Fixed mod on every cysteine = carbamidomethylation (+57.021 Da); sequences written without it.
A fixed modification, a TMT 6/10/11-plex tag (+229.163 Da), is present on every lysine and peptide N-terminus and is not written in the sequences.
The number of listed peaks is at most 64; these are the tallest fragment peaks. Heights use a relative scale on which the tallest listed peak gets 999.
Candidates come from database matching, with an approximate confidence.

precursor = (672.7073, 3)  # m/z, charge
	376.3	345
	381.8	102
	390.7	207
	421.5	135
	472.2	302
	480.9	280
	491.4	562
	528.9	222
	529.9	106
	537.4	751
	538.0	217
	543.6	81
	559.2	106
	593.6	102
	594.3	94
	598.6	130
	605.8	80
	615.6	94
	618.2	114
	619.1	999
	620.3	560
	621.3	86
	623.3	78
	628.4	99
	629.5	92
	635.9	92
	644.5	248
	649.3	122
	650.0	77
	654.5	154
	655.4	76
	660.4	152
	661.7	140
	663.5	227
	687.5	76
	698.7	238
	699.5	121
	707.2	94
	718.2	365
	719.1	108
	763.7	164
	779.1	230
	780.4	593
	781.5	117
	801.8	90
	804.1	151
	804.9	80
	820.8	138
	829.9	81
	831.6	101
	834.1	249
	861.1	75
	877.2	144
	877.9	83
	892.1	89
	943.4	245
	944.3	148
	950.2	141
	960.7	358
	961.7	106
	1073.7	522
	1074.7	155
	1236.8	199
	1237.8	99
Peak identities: 376.3 (y1), 491.4 (y2), 620.3 (y3), 780.4 (y4), 390.7 (y4^2), 943.4 (y5), 593.6 (y7^2), 650.0 (y8^2), 831.6 (b5), 960.7 (b6), 480.9 (b6^2), 1073.7 (b7), 537.4 (b7^2), 1236.8 (b8), 619.1 (b8^2), 763.7 (b10^2), 472.2 (y5^2 or b6-18^2), 621.3 (y3 M+1), 781.5 (y4 M+1), 944.3 (y5 M+1), 961.7 (b6 M+1), 1074.7 (b7 M+1), 1237.8 (b8 M+1)
Best candidate: VLYLLELYCEDK
Confidence: 0.99
Modifications: only the fixed ones
Precursor error: -2.7 ppm
Bond coverage: 8 of 11
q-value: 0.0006
Taxon: Homo sapiens
Measured neutral mass: 2015.100 Da
Order not shown by the fragments: V1-L4

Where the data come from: The sample material stems from Homo sapiens. The proteins underwent trypsin digestion. Setup: Orbitrap Fusion Lumos, CID. Expect fragment mass errors of up to 0.5 m/z.